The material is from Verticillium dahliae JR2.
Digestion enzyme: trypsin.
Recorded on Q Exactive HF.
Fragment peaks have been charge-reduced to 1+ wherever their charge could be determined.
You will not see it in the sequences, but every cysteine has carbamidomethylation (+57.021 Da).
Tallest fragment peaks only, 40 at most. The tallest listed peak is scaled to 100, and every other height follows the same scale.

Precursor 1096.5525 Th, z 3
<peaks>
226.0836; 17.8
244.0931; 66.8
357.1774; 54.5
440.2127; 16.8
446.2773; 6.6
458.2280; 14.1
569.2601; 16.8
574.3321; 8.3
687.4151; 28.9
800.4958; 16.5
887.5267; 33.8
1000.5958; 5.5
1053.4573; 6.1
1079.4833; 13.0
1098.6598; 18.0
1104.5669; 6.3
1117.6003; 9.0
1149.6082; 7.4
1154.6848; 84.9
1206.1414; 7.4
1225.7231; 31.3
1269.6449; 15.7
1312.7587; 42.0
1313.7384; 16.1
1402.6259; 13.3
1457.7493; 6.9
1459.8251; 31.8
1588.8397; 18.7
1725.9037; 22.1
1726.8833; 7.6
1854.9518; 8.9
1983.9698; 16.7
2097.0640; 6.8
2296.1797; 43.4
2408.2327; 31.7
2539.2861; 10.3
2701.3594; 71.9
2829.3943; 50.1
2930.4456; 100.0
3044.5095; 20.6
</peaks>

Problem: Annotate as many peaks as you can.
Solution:
446.2773 → y4
574.3321 → y5 +Q
687.4151 → y6 +L
800.4958 → y7 +I
887.5267 → y8 +S
1000.5958 → y9 +L
1154.6848 → y11 +GP
1225.7231 → y12 +A
1312.7587 → y13 +S
1459.8251 → y14 +F
1588.8397 → y15 +E
1725.9037 → y16 +H
1854.9518 → y17 +E
2097.0640 → y19 +LE
2296.1797 → y21 +AQ
1269.6449 → y23^2+ +EI
2701.3594 → y24 +Y
3044.5095 → y27 +LTE
244.0931 → b2 +NE
357.1774 → b3 +L
458.2280 → b4 +T
1104.5669 → y20-NH3^2+
1457.7493 → y26-NH3^2+
226.0836 → b2-H2O
440.2127 → b4-H2O
569.2601 → b5-H2O

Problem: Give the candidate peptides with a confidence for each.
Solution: NELTEYEIAQLEEHEFSAGPLSILQTAVR
Reliability: firm

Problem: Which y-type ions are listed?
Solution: y4, y5, y6, y7, y8, y9, y11, y12, y13, y14, y15, y16, y17, y19, y21, y23, y24 and y27.

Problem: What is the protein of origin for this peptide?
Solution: Small nuclear ribonucleoprotein Sm D2 (BJF96_g6179, A0A2J8C0Q3), residues 15 to 43.

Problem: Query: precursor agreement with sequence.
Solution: Theory gives m/z 1096.5525; the error is then 0.0 ppm.